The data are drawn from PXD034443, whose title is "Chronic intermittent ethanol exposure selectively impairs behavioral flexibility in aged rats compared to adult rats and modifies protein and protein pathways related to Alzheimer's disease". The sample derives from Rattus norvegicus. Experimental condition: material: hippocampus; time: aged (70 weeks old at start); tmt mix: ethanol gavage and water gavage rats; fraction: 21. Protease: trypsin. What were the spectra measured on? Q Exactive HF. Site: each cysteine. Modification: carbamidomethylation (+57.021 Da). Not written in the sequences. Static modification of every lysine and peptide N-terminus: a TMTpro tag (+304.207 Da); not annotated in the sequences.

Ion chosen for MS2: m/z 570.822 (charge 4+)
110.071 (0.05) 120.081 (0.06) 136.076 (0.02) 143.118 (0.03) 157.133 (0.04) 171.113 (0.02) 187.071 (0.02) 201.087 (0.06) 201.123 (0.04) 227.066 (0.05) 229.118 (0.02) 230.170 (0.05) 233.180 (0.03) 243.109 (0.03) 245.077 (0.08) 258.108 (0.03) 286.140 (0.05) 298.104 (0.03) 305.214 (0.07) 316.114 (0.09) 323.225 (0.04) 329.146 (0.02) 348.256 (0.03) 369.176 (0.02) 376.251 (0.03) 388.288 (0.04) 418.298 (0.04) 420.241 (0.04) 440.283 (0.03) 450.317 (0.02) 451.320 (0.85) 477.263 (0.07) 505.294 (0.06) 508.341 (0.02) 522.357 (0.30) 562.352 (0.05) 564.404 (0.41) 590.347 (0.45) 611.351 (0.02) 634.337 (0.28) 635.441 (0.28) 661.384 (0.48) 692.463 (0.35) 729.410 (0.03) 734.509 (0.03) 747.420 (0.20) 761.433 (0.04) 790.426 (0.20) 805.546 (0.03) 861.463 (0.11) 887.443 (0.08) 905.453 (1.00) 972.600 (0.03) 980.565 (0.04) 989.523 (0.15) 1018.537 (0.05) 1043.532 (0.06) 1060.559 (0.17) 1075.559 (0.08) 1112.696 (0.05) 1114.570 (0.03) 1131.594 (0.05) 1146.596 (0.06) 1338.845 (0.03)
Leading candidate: AEQ(deam)INQAAGEASAVLAK
Probability correct: 0.99
Molecular formula: C86[13C]14H168N22[15N]4O33
Explained intensity: 38%
Backbone bonds with an ion: 13 of 16
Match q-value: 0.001
Protein's organism: Rattus norvegicus
Order not fixed by the main ion series: G9-S12
Identified fragments: 258.108 is int. AGE; 305.214 is intact tag; 329.146 is int. AAGE; 348.256 is a1; 376.251 is b1; 451.320 is y1; 505.294 is b2; 522.357 is y2; 634.337 is b3; 635.441 is y3; 729.410 is b4-18; 734.509 is y4; 747.420 is b4; 805.546 is y5; 861.463 is b5; 989.523 is b6; 1043.532 is b7-17; 1060.559 is b7; 1114.570 is b8-17; 1131.594 is b8